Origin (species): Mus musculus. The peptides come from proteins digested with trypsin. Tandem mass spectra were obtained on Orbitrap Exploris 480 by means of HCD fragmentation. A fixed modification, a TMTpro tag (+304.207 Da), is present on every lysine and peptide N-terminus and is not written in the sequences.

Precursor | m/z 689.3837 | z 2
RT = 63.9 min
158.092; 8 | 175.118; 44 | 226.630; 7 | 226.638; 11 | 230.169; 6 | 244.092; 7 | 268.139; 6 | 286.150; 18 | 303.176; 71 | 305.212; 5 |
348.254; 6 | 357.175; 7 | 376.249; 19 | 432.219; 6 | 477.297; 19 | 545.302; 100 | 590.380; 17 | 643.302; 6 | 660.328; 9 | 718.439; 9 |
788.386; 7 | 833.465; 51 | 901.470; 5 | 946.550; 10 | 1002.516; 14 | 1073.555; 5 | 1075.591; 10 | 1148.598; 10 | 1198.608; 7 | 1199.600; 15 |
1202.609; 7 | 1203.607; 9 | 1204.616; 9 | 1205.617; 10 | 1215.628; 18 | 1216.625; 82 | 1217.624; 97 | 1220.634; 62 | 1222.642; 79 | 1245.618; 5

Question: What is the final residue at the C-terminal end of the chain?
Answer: R = arginine.

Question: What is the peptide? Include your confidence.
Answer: {"ATLQDLEQR": "99%"}

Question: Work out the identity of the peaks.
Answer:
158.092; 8 y1-NH3 | 175.118; 44 y1 | 226.630; 7 ? | 226.638; 11 ? | 230.169; 6 ? | 244.092; 7 internal QD | 268.139; 6 ? | 286.150; 18 y2-NH3 | 303.176; 71 y2 | 305.212; 5 whole tag |
348.254; 6 a1 | 357.175; 7 internal LQD | 376.249; 19 b1 | 432.219; 6 y3 | 477.297; 19 b2 | 545.302; 100 y4 | 590.380; 17 b3 | 643.302; 6 y5-NH3 | 660.328; 9 y5 | 718.439; 9 b4 |
788.386; 7 y6 | 833.465; 51 b5 | 901.470; 5 y7 | 946.550; 10 b6 | 1002.516; 14 y8 | 1073.555; 5 ? | 1075.591; 10 b7 | 1148.598; 10 ? | 1198.608; 7 ? | 1199.600; 15 ? |
1202.609; 7 ? | 1203.607; 9 ? | 1204.616; 9 ? | 1205.617; 10 ? | 1215.628; 18 ? | 1216.625; 82 ? | 1217.624; 97 ? | 1220.634; 62 ? | 1222.642; 79 ? | 1245.618; 5 ?